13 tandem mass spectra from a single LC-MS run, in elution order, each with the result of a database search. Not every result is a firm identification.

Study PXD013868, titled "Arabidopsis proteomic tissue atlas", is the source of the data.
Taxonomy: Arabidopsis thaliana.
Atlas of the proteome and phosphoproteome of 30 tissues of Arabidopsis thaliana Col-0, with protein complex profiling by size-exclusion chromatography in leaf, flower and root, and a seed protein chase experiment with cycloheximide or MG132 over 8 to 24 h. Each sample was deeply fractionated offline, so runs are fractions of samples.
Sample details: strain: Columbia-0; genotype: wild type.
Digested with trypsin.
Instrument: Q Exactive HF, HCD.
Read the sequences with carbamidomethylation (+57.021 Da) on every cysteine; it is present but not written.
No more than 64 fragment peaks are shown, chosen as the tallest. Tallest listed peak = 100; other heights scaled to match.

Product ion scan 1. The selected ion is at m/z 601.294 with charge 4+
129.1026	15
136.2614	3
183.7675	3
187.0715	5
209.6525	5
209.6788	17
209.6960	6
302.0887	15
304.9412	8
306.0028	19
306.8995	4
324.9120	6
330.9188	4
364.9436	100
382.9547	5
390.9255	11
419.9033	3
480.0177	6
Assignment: none found
Observed mass: 2401.147 Da

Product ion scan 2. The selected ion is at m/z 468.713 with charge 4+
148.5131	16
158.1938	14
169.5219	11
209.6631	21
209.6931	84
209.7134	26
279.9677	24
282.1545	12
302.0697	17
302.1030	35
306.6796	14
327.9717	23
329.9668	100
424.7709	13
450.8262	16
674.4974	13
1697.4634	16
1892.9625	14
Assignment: no reliable match
Observed mass: 1870.823 Da

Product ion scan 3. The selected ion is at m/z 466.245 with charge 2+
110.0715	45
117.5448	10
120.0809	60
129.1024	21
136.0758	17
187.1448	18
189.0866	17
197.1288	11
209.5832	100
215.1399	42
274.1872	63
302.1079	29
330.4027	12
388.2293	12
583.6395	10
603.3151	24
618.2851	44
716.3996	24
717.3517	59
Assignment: LTVDDAAAR (strong)
Bond coverage: 3 of 8
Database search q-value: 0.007
Observed mass: 930.475 Da
Assignments:
187.1448	a2
197.1288	b2-H2O
215.1399	b2
388.2293	y4
618.2851	y6
717.3517	y7

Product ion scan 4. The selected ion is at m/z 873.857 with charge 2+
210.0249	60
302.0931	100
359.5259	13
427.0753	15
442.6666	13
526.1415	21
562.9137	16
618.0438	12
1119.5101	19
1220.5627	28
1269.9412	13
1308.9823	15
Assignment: unidentified
Observed mass: 1745.699 Da

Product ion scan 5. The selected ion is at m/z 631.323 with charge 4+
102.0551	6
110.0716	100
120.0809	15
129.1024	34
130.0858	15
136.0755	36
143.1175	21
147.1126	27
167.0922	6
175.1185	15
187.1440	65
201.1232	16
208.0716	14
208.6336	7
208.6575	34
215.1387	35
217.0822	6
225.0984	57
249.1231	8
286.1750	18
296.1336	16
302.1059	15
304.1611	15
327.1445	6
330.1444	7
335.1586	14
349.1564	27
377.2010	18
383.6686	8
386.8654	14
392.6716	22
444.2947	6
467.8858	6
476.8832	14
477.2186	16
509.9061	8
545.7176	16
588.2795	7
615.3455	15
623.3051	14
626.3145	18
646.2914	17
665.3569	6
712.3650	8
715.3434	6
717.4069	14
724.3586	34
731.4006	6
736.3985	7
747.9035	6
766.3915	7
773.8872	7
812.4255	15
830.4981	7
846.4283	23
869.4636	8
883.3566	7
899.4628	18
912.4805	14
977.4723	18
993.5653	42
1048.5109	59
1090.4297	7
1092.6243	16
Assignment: no confident match
Observed mass: 2521.263 Da
A peptide near this m/z would explain some peaks: SHAYTHSLEAGHHVYINLLTEK (4+), giving y1 147.1126, b2 225.0984, b3 296.1336, y3 377.2010, y7 830.4981, y8 993.5653, y9 1092.6243

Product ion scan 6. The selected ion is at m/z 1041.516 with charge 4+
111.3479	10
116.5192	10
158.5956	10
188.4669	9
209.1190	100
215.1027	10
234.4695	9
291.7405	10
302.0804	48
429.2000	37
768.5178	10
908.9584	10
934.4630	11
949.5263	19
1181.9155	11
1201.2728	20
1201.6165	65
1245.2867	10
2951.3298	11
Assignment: no peptide assigned
Observed mass: 4162.035 Da

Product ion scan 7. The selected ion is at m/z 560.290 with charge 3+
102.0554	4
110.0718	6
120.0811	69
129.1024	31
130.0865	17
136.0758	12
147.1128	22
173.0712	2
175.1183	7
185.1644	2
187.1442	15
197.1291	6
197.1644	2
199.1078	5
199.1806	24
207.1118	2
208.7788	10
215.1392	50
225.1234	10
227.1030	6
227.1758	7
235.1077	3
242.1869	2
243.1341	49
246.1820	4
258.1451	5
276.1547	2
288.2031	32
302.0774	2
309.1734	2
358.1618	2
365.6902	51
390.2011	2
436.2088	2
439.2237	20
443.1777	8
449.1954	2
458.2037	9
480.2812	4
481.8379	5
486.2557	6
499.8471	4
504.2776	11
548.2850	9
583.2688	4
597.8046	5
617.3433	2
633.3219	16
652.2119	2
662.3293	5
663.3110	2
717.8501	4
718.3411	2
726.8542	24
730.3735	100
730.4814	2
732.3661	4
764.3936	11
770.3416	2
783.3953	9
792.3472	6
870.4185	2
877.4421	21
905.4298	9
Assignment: LLEELNRLDGSYEK (strong)
Bond coverage: 8 of 13
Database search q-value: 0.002
Observed mass: 1677.848 Da
Assignments:
102.0554	imm E
129.1024	y1-H2O
130.0865	y1-NH3
136.0758	imm Y
147.1128	y1
199.1806	a2
227.1758	b2
258.1451	y2-H2O
276.1547	y2
439.2237	y3
583.2688	y5
597.8046	y10^2+
662.3293	y11^2+
717.8501	y12-H2O^2+
718.3411	y12-NH3^2+
726.8542	y12^2+
783.3953	y13^2+

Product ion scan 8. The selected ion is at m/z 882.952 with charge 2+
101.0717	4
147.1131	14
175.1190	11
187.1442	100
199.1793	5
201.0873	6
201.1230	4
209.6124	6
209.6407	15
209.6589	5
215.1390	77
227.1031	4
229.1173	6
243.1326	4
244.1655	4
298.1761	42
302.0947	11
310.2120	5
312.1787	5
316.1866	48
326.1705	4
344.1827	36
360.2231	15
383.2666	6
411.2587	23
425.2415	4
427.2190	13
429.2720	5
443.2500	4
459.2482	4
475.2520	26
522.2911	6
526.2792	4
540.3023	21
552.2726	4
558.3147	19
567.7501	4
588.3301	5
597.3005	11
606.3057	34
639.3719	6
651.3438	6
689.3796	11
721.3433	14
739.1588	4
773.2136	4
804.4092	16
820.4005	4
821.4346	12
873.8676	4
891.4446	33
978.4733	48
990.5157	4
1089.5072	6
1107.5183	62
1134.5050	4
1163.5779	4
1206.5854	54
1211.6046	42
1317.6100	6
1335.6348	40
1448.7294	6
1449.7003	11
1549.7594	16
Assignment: not identified
Observed mass: 1763.889 Da

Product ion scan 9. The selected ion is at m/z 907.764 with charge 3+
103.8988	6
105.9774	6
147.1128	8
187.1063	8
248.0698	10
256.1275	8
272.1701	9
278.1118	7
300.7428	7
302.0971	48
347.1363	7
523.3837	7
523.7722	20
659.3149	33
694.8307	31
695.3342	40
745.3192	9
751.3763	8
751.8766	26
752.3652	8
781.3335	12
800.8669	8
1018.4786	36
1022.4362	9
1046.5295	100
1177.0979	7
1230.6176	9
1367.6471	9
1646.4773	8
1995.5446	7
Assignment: none found
Observed mass: 2720.270 Da

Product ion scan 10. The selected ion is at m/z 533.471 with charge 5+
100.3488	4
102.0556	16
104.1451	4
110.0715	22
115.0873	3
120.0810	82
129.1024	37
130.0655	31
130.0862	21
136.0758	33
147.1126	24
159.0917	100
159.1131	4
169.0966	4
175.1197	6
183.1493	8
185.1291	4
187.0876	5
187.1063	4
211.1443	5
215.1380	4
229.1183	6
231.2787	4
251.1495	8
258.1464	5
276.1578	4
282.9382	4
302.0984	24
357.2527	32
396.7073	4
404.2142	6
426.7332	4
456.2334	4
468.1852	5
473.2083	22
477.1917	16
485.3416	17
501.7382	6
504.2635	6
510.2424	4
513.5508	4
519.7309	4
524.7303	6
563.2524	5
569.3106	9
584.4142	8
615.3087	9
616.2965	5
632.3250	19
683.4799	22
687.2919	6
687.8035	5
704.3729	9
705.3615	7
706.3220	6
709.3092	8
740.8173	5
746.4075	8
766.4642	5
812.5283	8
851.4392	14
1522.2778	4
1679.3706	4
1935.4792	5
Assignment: no confident match
Observed mass: 2662.319 Da

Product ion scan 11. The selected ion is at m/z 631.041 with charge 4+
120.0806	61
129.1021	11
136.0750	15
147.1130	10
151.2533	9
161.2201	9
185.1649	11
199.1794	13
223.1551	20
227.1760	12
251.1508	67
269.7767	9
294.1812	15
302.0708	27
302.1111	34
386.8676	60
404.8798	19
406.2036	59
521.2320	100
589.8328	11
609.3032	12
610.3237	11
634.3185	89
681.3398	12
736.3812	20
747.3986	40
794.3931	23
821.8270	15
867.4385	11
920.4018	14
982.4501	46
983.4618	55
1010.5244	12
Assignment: no reliable match
Observed mass: 2520.135 Da

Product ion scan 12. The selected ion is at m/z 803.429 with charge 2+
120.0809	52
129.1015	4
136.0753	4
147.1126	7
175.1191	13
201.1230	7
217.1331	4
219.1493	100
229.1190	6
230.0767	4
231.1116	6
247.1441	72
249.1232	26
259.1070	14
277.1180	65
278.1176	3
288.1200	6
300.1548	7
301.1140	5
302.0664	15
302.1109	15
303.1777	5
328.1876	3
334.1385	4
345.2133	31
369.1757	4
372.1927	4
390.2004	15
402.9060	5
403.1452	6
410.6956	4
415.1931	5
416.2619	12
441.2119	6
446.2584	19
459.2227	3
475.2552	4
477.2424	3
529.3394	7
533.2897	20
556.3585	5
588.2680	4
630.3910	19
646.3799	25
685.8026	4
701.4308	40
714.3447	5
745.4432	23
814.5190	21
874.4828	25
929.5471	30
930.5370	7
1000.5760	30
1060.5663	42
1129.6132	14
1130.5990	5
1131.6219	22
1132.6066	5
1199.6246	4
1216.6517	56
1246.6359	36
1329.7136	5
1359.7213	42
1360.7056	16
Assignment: EFISEADIATLLQR (very strong)
Bond coverage: 12 of 13
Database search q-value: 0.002
Observed mass: 1604.843 Da
Assignments:
120.0809	imm F
175.1191	y1
201.1230	internal IS
229.1190	internal DI
249.1232	a2
259.1070	b2-H2O
277.1180	b2
288.1200	internal SEA
300.1548	internal ADI
303.1777	y2
372.1927	b3-H2O
390.2004	b3
403.1452	internal SEAD
416.2619	y3
459.2227	b4-H2O
477.2424	b4
529.3394	y4
588.2680	b5-H2O
630.3910	y5
701.4308	y6
814.5190	y7
929.5471	y8
1000.5760	y9
1129.6132	y10
1199.6246	y11-NH3
1216.6517	y11
1329.7136	y12

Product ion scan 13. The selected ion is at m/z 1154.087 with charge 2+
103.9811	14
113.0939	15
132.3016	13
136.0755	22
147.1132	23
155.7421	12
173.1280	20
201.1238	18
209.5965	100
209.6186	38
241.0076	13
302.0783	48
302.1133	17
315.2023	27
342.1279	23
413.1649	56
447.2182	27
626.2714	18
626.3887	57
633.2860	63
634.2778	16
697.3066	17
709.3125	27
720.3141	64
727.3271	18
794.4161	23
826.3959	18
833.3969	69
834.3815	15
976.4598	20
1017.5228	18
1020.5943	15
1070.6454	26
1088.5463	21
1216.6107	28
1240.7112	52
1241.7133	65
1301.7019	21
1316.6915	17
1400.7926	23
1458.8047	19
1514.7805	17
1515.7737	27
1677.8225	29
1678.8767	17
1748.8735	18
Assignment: unassigned
Observed mass: 2306.159 Da